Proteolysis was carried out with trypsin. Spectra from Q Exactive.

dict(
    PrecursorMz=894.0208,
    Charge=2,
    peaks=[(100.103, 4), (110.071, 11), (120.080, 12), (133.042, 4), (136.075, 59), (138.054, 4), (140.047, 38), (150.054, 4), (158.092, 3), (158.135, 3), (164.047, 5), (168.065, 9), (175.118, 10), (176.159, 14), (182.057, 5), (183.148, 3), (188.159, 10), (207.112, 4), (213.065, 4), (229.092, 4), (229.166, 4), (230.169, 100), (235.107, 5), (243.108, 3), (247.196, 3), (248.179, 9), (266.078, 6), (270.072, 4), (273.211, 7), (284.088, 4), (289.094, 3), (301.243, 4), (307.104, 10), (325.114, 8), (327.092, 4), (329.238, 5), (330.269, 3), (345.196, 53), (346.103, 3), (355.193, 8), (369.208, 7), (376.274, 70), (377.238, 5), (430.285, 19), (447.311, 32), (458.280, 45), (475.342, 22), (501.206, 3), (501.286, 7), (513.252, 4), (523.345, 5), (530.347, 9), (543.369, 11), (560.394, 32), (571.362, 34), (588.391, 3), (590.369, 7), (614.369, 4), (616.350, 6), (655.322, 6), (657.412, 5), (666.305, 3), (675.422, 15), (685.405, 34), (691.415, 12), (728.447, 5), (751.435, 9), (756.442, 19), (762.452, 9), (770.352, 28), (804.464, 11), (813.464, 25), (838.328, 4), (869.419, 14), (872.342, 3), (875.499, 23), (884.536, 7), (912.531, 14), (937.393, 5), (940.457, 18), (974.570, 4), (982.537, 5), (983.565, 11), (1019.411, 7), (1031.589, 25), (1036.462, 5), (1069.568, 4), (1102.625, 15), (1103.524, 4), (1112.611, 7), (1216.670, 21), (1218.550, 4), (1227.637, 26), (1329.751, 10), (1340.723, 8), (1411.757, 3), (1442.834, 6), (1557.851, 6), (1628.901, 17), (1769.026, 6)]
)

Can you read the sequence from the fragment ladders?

Neutral precursor mass: 1786.027 Da, from m/z 894.0208 at charge 2+.

The y ions, taken from the C-terminus, build up from water plus a proton (19.018):
y1 376.274: +357.256 = K(+229.16)
y2 447.311: +71.037 = A
y3 560.394: +113.083 = L/I
y4 675.422: +115.028 = D
y5 804.464: +129.042 = E
y6 875.499: +71.035 = A
y7 974.570: +99.071 = V
y8 1031.589: +57.019 = G
y9 1102.625: +71.036 = A
y10 1216.670: +114.045 = N
y11 1329.751: +113.081 = L/I
y12 1442.834: +113.083 = L/I
Going from the last y ion to the whole peptide (MH+): 344.20 = D with the terminal +229.16

b-ion series, N-terminus onward, starting at 1.007 (a proton):
b1 345.196: +344.189 = D with the terminal +229.16
b2 458.280: +113.084 = L/I
b3 571.362: +113.082 = L/I
b4 685.405: +114.043 = N
b5 756.442: +71.037 = A
b6 813.464: +57.022 = G
b7 912.531: +99.067 = V
b8 983.565: +71.034 = A
b9 1112.611: +129.046 = E
b10 1227.637: +115.026 = D
b11 1340.723: +113.086 = L/I
b12 1411.757: +71.034 = A
From the final b ion to the whole peptide (MH+ minus water): 357.27 = K(+229.16)

It matches (tmt)-DLINAGVAEDIAK(tmt), which is 1786.024 Da by calculation. Caveat: nothing in these steps tells L from I.

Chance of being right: 99%
Peak labels:
230.169  whole tag
243.108  int. NAG
345.196  b1
376.274  y1
430.285  a2
447.311  y2
458.280  b2
543.369  a3
560.394  y3
571.362  b3
657.412  y4-18
675.422  y4
685.405  b4
728.447  a5
756.442  b5
804.464  y5
813.464  b6
875.499  y6
884.536  a7
912.531  b7
974.570  y7
983.565  b8
1031.589  y8
1102.625  y9
1112.611  b9
1216.670  y10
1227.637  b10
1329.751  y11
1340.723  b11
1411.757  b12
1442.834  y12